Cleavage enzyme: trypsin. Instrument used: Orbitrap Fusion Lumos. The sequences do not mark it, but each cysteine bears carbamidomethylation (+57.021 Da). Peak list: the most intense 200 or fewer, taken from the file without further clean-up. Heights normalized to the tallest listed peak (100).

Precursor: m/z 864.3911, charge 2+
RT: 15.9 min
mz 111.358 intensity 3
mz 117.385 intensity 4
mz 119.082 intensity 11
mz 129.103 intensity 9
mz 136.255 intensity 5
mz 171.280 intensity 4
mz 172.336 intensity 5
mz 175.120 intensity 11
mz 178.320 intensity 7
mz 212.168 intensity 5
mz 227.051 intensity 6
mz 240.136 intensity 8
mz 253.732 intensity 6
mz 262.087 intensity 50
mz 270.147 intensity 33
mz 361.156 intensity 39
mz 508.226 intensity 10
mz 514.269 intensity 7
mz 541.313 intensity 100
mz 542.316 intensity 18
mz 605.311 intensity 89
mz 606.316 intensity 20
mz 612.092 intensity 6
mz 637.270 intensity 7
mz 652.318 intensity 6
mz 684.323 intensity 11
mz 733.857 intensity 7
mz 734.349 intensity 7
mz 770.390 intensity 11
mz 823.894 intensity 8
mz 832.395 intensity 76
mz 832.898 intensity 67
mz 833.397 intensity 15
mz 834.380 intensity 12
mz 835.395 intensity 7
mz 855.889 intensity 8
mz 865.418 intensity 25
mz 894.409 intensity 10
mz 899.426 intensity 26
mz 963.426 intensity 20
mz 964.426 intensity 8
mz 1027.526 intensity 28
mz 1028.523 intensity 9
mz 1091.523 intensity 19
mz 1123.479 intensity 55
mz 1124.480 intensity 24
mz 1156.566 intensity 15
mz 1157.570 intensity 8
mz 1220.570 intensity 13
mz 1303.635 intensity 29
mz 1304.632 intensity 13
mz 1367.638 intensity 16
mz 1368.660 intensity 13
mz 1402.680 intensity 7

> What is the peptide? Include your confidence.
TCVFEKENDPSVM(ox)R (0.99)

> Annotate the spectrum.
175.120 y1 | 605.311 y5 | 834.380 y7 | 963.426 y8 | 1091.523 y9 | 1220.570 y10 | 1367.638 y11 | 684.323 y11++ | 733.857 y12++ | 262.087 b2 | 361.156 b3 | 508.226 b4 | 637.270 b5 | 894.409 b7 | 1123.479 b9 | 541.313 y5-CH4SO | 899.426 y8-CH4SO | 1027.526 y9-CH4SO | 1156.566 y10-CH4SO | 1303.635 y11-CH4SO | 652.318 y11-CH4SO++ | 832.395 precursor-CH4SO++ | 855.889 precursor-NH3++ | 542.316 y5-CH4SO M+1 | 606.316 y5 M+1 | 832.898 precursor-CH4SO++ M+1 | 833.397 precursor-CH4SO++ M+2 | 964.426 y8 M+1 | 1028.523 y9-CH4SO M+1 | 1124.480 b9 M+1 | 1157.570 y10-CH4SO M+1 | 1304.632 y11-CH4SO M+1